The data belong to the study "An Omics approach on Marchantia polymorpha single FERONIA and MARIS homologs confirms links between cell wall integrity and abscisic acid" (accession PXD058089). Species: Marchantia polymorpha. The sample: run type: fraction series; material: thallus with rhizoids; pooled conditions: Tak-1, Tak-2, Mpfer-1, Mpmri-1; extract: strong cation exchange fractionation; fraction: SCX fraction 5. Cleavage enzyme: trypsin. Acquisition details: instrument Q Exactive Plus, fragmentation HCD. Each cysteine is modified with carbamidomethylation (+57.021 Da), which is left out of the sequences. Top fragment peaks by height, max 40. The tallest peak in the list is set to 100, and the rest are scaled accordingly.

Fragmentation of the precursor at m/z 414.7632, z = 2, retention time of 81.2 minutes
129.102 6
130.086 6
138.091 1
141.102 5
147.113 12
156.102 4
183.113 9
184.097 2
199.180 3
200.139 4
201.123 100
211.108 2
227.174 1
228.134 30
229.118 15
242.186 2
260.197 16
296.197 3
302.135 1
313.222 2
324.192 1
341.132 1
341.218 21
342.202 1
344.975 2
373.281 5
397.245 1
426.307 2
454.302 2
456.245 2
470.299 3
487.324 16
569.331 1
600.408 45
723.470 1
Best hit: DLLNIIK 0.60; DLLNLIK 0.35
Annotated peaks under the best match:
a2: 201.123
y5: 600.408
int. LN: 228.134
int. LLN: 341.218
y4: 487.324
y2: 260.197
b2: 229.118
y1: 147.113
y1-NH3: 130.086
y1-H2O: 129.102
y3: 373.281
int. LN-CO: 200.139
int. LL-CO: 199.180
y4-NH3: 470.299
int. LLNI: 454.302
b4: 456.245
y2-H2O: 242.186
b2-H2O: 211.108
b3-H2O: 324.192
int. LL: 227.174
b5: 569.331
b3: 342.202